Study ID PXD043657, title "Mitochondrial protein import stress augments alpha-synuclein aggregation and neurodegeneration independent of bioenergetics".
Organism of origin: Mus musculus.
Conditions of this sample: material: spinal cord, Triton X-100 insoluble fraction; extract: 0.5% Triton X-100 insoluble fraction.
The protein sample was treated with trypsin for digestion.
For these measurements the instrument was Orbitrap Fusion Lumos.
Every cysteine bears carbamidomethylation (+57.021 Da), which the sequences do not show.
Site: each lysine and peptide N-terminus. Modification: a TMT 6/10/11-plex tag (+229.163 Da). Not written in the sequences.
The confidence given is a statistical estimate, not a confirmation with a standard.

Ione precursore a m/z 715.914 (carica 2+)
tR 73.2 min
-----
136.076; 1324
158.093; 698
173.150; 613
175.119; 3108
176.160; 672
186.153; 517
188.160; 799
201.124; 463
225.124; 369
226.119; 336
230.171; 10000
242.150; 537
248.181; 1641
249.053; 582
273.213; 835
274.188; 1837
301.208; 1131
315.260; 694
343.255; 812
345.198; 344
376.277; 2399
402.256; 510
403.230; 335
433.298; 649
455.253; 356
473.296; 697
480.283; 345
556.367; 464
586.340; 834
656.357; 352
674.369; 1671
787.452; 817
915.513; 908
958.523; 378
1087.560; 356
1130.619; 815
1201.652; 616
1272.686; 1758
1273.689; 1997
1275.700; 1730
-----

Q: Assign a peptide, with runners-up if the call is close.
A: ATANSLQLEVR
Confidence: 0.99
Competing matches: none

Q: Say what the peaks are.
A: y1 175.119 | y2 274.188 | y3 403.230 | y10 1130.619 | b1 301.208 | b2 402.256 | b3 473.296 | b5 674.369 | b6 787.452 | b7 915.513 | y1-NH3 158.093 | b5-H2O 656.357 | a1 273.213 | whole tag 230.171

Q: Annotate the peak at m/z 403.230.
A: At m/z 403.230 the ion is y3, which denotes the last 3 residues (EVR), charge 1+.

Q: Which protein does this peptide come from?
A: Sialoadhesin (Siglec1, Q62230), residues 850 to 860.